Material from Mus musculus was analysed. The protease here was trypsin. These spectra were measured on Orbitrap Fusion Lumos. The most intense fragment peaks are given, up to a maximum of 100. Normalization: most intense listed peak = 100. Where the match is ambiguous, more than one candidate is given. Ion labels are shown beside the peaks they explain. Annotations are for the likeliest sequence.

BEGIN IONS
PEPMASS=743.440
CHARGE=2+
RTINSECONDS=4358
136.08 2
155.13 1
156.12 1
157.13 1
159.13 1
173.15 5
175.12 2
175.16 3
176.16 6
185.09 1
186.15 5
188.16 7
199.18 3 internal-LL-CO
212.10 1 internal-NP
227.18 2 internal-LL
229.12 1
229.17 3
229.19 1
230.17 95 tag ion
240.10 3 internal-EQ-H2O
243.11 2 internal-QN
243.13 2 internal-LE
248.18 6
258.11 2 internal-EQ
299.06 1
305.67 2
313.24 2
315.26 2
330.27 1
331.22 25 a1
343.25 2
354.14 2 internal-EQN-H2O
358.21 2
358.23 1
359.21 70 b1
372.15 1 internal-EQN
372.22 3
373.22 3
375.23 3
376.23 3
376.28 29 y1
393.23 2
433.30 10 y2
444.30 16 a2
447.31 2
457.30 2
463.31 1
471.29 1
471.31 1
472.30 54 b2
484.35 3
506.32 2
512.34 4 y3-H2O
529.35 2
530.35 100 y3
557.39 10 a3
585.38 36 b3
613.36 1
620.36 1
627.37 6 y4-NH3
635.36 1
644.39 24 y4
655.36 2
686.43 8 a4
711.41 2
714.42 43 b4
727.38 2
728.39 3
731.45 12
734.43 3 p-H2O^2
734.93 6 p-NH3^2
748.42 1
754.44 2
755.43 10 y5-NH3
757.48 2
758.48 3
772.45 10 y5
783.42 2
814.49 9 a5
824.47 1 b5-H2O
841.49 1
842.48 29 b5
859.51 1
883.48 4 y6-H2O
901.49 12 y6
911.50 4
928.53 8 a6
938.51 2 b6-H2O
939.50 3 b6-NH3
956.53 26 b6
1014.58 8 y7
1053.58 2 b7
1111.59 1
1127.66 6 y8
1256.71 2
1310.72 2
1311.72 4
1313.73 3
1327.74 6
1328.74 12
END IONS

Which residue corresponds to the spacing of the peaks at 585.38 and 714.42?
A gap of 129.04 fits glutamate (E), residue mass 129.04.

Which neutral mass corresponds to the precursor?
Taking the proton mass 1.00728 off the m/z and then multiplying by 2 gives 1484.865 Da.

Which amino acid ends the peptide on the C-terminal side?
K = lysine.

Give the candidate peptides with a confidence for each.
[TMT6plex]-ELLEQNPGK[TMT6plex] (almost certain, 99%)

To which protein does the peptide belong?
TBC1 domain family member 10B (Tbc1d10b, Q8BHL3), residues 364 to 372.

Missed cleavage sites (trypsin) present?
Zero missed sites.

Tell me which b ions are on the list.
b1, b2, b3, b4, b5, b6 and b7.

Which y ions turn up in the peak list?
y1, y2, y3, y4, y5, y6, y7 and y8.